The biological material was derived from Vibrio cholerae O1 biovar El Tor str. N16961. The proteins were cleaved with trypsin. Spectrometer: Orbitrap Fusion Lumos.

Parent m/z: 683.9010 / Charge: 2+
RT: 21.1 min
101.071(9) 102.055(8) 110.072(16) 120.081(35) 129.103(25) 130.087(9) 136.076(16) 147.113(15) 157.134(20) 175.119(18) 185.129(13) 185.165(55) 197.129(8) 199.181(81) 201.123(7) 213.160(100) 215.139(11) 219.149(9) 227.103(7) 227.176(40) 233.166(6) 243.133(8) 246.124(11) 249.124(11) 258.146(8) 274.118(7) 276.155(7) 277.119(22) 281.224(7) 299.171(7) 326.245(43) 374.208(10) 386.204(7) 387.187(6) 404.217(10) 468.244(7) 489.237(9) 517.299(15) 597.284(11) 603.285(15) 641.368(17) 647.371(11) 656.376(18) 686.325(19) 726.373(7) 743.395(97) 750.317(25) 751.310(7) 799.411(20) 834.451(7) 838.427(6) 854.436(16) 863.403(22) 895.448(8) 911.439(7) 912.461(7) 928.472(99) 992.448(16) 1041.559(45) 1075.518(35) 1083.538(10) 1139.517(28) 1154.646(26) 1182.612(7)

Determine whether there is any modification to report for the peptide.
No reportable modification.

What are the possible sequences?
{"VLLIGQPELQEK": "99%"}

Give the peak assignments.
101.071 (immonium Q), 102.055 (immonium E), 129.103 (y1-H2O), 130.087 (y1-NH3), 147.113 (y1), 185.165 (a2), 199.181 (internal LL-CO), 213.160 (b2), 215.139 (internal EL-CO), 227.103 (internal PE), 227.176 (internal LL), 243.133 (internal EL), 258.146 (y2-H2O), 276.155 (y2), 299.171 (internal IGQ), 326.245 (b3), 386.204 (y3-H2O), 387.187 (y3-NH3), 404.217 (y3), 468.244 (internal QPEL), 517.299 (y4), 726.373 (y6-NH3), 743.395 (y6), 928.472 (y8), 1041.559 (y9), 1154.646 (y10)

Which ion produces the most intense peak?
m/z 213.160, ion b2, the first 2 residues (VL), charge 1+.